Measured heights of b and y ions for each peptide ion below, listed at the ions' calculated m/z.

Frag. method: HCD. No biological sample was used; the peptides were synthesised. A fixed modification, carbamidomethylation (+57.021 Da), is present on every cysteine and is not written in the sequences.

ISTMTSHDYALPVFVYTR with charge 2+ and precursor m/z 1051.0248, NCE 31
- [175.119, 21] <y1>
- [302.171, 4] <b3>
- [439.230, 11] <y3>
- [538.298, 7] <y4>
- [659.311, 4] <b12++>
- [685.367, 13] <y5>
- [740.883, 18] <y12++>
- [758.350, 5] <b7>
- [834.923, 4] <y14++>
- [873.377, 20] <b8>
- [881.488, 100] <y7>
- [950.967, 6] <y16++>
- [994.572, 33] <y8>
- [1036.440, 6] <b9>
- [1065.609, 27] <y9>
- [1107.478, 24] <b10>
- [1220.562, 24] <b11>
- [1228.672, 52] <y10>
- [1343.699, 53] <y11>
- [1480.758, 24] <y12>
- [1567.790, 19] <y13>
- [1668.838, 13] <y14>

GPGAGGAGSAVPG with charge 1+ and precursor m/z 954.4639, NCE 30
- [155.081, 2] <b2>
- [173.092, 7] <y2>
- [283.140, 9] <b4>
- [340.162, 10] <b5>
- [397.183, 12] <b6>
- [468.220, 25] <b7>
- [525.242, 9] <b8>
- [612.274, 8] <b9>
- [683.311, 48] <b10>
- [782.379, 100] <b11>
- [879.432, 3] <b12>

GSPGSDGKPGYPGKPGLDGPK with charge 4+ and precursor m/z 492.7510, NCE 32
- [145.061, 19] <b2>
- [147.113, 5] <y1>
- [242.114, 8] <b3>
- [244.166, 4] <y2>
- [299.135, 1] <b4>
- [301.187, 42] <y3>
- [322.519, 3] <y10+++>
- [342.190, 65] <y7++>
- [406.237, 3] <y8++>
- [416.214, 11] <y4>
- [428.231, 40] <y13+++>
- [434.748, 2] <y9++>
- [483.274, 55] <y10++>
- [489.937, 7] <y15+++>
- [518.263, 2] <b17+++>
- [528.279, 5] <y16+++>
- [529.298, 3] <y5>
- [557.290, 12] <y17+++>
- [564.806, 8] <y11++>
- [576.297, 46] <y18+++>
- [586.320, 18] <y6>
- [593.317, 9] <y12++>
- [608.648, 45] <y19+++>
- [641.843, 67] <y13++>
- [683.372, 100] <y7>
- [705.891, 2] <y14++>
- [734.401, 6] <y15++>
- [791.915, 5] <y16++>
- [811.467, 2] <y8>
- [835.431, 3] <y17++>
- [863.942, 11] <y18++>
- [868.489, 7] <y9>
- [965.541, 20] <y10>
- [1185.626, 1] <y12>
- [1282.679, 6] <y13>

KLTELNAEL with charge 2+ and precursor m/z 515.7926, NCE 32
- [132.102, 100] <y1>
- [242.186, 9] <b2>
- [261.145, 9] <y2>
- [343.234, 12] <b3>
- [350.205, 7] <b6++>
- [385.724, 11] <b7++>
- [472.277, 23] <b4>
- [585.361, 29] <b5>
- [699.404, 71] <b6>
- [770.441, 85] <b7>
- [899.483, 51] <b8>

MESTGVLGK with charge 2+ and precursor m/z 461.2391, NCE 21
- [204.134, 6] <y2>
- [261.090, 52] <b2>
- [317.218, 5] <y3>
- [348.122, 5] <b3>
- [473.308, 6] <y5>
- [574.356, 8] <y6>
- [661.388, 100] <y7>
- [718.344, 1] <b7>
- [790.430, 37] <y8>

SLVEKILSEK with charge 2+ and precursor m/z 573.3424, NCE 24
- [147.113, 22] <y1>
- [201.123, 58] <b2>
- [300.192, 20] <b3>
- [363.187, 19] <y3>
- [423.750, 7] <y7++>
- [429.234, 7] <b4>
- [473.284, 100] <y8++>
- [476.271, 13] <y4>
- [529.826, 18] <y9++>
- [557.329, 5] <b5>
- [589.356, 18] <y5>
- [670.413, 14] <b6>
- [717.451, 26] <y6>
- [783.497, 17] <b7>
- [846.493, 72] <y7>
- [870.529, 7] <b8>
- [945.562, 70] <y8>
- [999.572, 15] <b9>

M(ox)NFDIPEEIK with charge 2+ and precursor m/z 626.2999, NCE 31
- [147.113, 14] <y1>
- [260.197, 14] <y2>
- [262.086, 33] <b2>
- [389.239, 8] <y3>
- [409.154, 16] <b3>
- [518.282, 3] <y4>
- [524.181, 20] <b4>
- [615.335, 100] <y5>
- [637.265, 4] <b5>
- [728.419, 25] <y6>
- [843.446, 34] <y7>
- [990.514, 25] <y8>
- [1104.557, 7] <y9>

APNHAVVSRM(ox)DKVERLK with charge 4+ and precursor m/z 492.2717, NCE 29
- [147.113, 16] <y1>
- [169.097, 19] <b2>
- [322.708, 19] <y5++>
- [386.756, 16] <y6++>
- [416.298, 6] <y3>
- [420.199, 9] <b4>
- [441.559, 6] <b12+++>
- [459.594, 6] <y11+++>
- [491.236, 6] <b5>
- [516.296, 25] <y13+++>
- [545.341, 25] <y4>
- [561.982, 62] <y14+++>
- [569.630, 3] <b15+++>
- [590.305, 12] <b6>
- [597.788, 12] <b11++>
- [599.997, 100] <y15+++>
- [632.348, 88] <y16+++>
- [639.353, 12] <y10++>
- [644.409, 16] <y5>
- [661.835, 12] <b12++>
- [688.888, 19] <y11++>
- [738.422, 9] <y12++>
- [773.940, 12] <y13++>

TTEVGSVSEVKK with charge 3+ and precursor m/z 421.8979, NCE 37
- [147.113, 31] <y1>
- [203.103, 78] <b2>
- [275.208, 72] <y2>
- [295.679, 7] <y5++>
- [332.145, 8] <b3>
- [345.213, 5] <y6++>
- [374.276, 45] <y3>
- [388.729, 6] <y7++>
- [417.240, 7] <y8++>
- [431.214, 3] <b4>
- [466.774, 3] <y9++>
- [488.235, 1] <b5>
- [503.319, 19] <y4>
- [590.351, 100] <y5>
- [689.419, 20] <y6>
- [776.451, 16] <y7>
- [833.473, 57] <y8>
- [932.541, 9] <y9>

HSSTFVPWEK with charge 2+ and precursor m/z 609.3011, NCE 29
- [147.113, 20] <y1>
- [225.098, 49] <b2>
- [276.155, 19] <y2>
- [312.130, 3] <b3>
- [330.161, 1] <b6++>
- [378.687, 7] <b7++>
- [413.178, 23] <b4>
- [462.235, 9] <y3>
- [559.287, 100] <y4>
- [658.356, 7] <y5>
- [659.315, 56] <b6>
- [756.367, 1] <b7>
- [805.424, 7] <y6>
- [906.472, 8] <y7>
- [942.447, 8] <b8>
- [993.504, 34] <y8>
- [1071.489, 7] <b9>
- [1080.536, 39] <y9>

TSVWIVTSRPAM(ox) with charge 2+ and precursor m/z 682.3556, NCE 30
- [166.053, 4] <y1>
- [189.087, 10] <b2>
- [237.090, 1] <y2>
- [288.155, 17] <b3>
- [334.143, 20] <y3>
- [474.235, 32] <b4>
- [490.244, 9] <y4>
- [538.781, 5] <y9++>
- [577.276, 22] <y5>
- [587.319, 12] <b5>
- [678.324, 59] <y6>
- [686.387, 5] <b6>
- [777.392, 100] <y7>
- [890.476, 55] <y8>
- [1030.568, 11] <b9>
- [1076.556, 33] <y9>
- [1175.624, 3] <y10>

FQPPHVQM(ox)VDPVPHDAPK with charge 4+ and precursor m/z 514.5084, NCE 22
- [276.134, 29] <b2>
- [315.203, 1] <y3>
- [332.674, 13] <y6++>
- [430.735, 19] <y8++>
- [529.265, 2] <y14+++>
- [561.615, 2] <y15+++>
- [593.966, 100] <y16+++>
- [598.282, 9] <b10++>
- [646.808, 2] <b11++>
- [664.341, 27] <y6>
- [860.462, 7] <y8>
- [975.489, 1] <y9>

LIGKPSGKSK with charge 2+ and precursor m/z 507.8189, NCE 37
- [147.113, 18] <y1>
- [227.175, 10] <b2>
- [234.145, 9] <y2>
- [284.197, 2] <b3>
- [302.177, 6] <y6++>
- [366.224, 3] <y7++>
- [394.735, 2] <y8++>
- [419.261, 5] <y4>
- [451.277, 9] <y9++>
- [506.293, 7] <y5>
- [603.346, 100] <y6>
- [731.441, 5] <y7>
- [781.493, 2] <b8>
- [788.462, 51] <y8>
- [901.547, 5] <y9>